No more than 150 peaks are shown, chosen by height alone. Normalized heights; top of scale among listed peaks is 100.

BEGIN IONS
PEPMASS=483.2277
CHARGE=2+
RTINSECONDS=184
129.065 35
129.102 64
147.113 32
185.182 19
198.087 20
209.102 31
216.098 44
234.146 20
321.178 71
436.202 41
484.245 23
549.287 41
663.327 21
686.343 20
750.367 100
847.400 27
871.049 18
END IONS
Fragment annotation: {"147.11": "y1 +K", "234.15": "y2 +S", "321.18": "y3 +S", "436.20": "y4 +D", "549.29": "y5 +L", "663.33": "y6 +N", "750.37": "y7 +S", "216.10": "b2 +TN", "129.10": "y1-H2O", "198.09": "b2-H2O"}
First choice: TNSNLDSSK 99%
Mods: none
Monoisotopic mass: 964.4462 Da
Precursor error: -5.5 ppm
Matched intensity: 73%
Cleavages seen: 7 of 8
Measured neutral mass: 964.441 Da
Residues whose order the peaks leave open: T1-N2

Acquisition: Protease for the digest: trypsin. Note that the data were acquired on Orbitrap Exploris 480 with HCD fragmentation.